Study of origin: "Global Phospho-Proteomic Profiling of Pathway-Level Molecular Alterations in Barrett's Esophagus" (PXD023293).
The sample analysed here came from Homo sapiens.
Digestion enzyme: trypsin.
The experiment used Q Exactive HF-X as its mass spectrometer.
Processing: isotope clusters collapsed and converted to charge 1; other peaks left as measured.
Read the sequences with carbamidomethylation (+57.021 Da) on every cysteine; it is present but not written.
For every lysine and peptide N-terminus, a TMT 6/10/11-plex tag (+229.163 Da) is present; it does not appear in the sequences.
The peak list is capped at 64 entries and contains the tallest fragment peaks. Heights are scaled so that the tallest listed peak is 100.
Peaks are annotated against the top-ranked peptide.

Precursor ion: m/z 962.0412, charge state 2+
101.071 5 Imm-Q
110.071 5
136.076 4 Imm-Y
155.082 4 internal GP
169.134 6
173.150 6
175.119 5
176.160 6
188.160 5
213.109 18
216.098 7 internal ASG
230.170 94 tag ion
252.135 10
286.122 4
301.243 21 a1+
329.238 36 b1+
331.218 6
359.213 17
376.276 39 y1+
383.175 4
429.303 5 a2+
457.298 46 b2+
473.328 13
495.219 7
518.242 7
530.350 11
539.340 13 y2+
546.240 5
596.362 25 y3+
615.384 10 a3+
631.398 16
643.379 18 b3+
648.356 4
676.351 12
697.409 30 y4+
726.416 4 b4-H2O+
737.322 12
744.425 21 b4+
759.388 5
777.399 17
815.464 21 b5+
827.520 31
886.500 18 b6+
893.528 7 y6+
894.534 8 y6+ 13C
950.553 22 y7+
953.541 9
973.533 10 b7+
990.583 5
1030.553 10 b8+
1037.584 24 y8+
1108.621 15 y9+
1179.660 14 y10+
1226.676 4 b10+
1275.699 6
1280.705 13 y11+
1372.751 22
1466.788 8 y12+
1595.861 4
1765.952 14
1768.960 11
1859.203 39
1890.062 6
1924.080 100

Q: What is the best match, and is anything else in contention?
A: VQWTAASGPVTGYK
Estimated probability: 0.99
Alternatives: -

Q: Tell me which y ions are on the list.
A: y1, y2, y3, y4, y6, y7, y8, y9, y10, y11 and y12.

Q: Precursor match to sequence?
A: The error is +0.6 ppm, given a calculated m/z of 962.0406.

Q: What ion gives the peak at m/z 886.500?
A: That's b6+ at m/z 886.500, in other words the first 6 residues (VQWTAA), charge 1+.

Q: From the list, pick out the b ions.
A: b1, b2, b3, b4, b5, b6, b7, b8 and b10.